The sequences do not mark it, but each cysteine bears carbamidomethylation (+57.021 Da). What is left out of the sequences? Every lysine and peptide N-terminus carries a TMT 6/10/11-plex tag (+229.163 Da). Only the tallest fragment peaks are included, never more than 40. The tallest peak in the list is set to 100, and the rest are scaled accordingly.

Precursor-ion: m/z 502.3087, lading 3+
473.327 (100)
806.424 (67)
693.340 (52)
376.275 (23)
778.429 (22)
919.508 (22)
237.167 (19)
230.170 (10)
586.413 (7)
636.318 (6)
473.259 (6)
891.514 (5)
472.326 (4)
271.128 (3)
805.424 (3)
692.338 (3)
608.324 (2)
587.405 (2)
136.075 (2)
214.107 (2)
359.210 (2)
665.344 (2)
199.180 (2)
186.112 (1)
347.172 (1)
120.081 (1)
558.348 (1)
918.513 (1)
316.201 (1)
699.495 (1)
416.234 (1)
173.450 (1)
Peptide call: EGGYGLIIPK 99%
PTMs: only the fixed ones
Molecular formula: C65[13C]8H119N13[15N]2O18
Mass error: -1.6 ppm
Neutral mass: 1503.904 Da
Residues the ladder does not order: none
Fragment annotation:
- 136.075: imm Y
- 230.170: intact tag
- 237.167: y2²⁺
- 359.210: b1
- 376.275: y1
- 416.234: b2
- 473.259: b3
- 473.327: y2
- 586.413: y3
- 608.324: a4
- 636.318: b4
- 665.344: a5
- 693.340: b5
- 699.495: y4
- 778.429: a6
- 806.424: b6
- 891.514: a7
- 919.508: b7

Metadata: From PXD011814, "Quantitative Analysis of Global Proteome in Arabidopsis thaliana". The sample was sourced from Arabidopsis thaliana. Quantitative proteomics of Arabidopsis thaliana seedlings comparing the gr1 mutant with wild type. Samples were TMT 6-plex labelled, pooled and fractionated by high pH reverse-phase HPLC, so each run is one fraction of the mixed sample. Conditions of this sample: material: seedling. Protease used: trypsin. Instrument: Q Exactive; fragmentation: HCD.